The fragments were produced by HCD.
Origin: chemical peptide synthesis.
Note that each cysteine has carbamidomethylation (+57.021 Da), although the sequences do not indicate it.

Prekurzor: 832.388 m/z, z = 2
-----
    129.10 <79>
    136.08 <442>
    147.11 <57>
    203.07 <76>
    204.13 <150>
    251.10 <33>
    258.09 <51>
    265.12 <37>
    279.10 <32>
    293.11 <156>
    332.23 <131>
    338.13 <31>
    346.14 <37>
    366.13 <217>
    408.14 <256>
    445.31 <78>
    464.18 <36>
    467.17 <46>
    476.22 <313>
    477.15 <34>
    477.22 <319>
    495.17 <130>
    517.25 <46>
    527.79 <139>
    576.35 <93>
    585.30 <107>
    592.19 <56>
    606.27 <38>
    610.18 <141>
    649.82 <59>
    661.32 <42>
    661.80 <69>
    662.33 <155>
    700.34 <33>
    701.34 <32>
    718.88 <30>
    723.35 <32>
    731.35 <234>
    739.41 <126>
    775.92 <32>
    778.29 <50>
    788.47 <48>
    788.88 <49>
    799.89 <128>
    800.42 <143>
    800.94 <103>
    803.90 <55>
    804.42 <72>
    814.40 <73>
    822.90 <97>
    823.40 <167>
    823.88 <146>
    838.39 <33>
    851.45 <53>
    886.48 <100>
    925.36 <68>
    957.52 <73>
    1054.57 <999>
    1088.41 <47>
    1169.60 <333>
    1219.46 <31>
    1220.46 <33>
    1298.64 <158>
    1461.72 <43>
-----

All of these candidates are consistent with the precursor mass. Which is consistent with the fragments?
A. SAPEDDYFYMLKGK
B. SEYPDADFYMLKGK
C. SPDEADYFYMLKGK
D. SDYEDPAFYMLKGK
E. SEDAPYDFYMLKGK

SDYEDPAFYMLKGK, listed as D.

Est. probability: 0.99
What each peak is:
147.11,y1
204.13,y2
332.23,y3
445.31,y4
576.35,y5
739.41,y6
886.48,y7
957.52,y8
1054.57,y9
527.79,y9(2+)
1169.60,y10
585.30,y10(2+)
1298.64,y11
649.82,y11(2+)
1461.72,y12
731.35,y12(2+)
788.88,y13(2+)
203.07,b2
366.13,b3
495.17,b4
778.29,b7
925.36,b8
1088.41,b9
1219.46,b10
129.10,y1-H2O
592.19,b5-H2O
338.13,a3
467.17,a4
823.88,p-NH3(2+)
251.10,int. DY-CO
265.12,int. YE-CO
279.10,int. DY
293.11,int. YE
408.14,int. DYE
723.35,int. PAFYML
136.08,immonium Y